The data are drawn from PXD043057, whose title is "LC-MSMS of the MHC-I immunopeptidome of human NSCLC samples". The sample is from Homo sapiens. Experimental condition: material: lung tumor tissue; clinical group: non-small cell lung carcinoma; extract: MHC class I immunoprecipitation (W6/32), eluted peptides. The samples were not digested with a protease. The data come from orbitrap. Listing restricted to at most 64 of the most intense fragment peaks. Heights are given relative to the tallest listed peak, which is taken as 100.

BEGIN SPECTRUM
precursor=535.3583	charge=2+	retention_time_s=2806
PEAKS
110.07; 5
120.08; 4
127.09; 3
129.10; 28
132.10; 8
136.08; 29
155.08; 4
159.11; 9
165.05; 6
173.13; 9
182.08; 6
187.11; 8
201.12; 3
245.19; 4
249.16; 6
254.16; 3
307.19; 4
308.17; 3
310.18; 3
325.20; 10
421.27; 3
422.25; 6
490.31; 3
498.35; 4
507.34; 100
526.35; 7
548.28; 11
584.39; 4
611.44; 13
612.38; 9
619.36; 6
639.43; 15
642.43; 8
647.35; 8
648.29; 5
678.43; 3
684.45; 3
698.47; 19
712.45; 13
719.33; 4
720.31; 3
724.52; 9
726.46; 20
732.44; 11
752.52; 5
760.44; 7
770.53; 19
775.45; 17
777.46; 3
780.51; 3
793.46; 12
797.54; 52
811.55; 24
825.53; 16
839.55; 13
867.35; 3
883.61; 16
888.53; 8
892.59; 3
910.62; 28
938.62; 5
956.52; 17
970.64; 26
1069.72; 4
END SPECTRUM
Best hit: VSIKRQIIL, probability 0.99
Precursor error: +0.1 ppm; Explained intensity: 31%; Protein match: Protein regulator of cytokinesis 1 (PRC1, O43663); Residues: 175-183; Species: Homo sapiens; Observed mass: 1068.702 Da
Peak annotations: {"y1": 132.10, "y2": 245.19, "y5": 642.43, "y6": 770.53, "y7": 883.61, "y8": 970.64, "b2": 187.11, "b5": 584.39, "b6": 712.45, "b7": 825.53, "b8": 938.62, "a2": 159.11, "a6": 684.45, "a7": 797.54, "a8": 910.62, "precursor": 1069.72}